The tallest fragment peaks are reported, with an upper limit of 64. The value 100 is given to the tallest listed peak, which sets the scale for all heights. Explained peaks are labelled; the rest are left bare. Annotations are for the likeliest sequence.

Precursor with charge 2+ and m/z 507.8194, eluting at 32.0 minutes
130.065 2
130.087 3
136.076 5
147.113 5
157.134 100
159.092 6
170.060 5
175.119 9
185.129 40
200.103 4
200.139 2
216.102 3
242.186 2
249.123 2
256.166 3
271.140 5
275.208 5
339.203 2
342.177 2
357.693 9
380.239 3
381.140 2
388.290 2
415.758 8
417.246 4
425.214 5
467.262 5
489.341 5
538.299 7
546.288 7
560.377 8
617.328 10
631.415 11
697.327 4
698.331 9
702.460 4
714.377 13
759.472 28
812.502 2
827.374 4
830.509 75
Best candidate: no reliable match

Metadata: The proteins were cleaved with trypsin. The spectra were recorded on Q Exactive.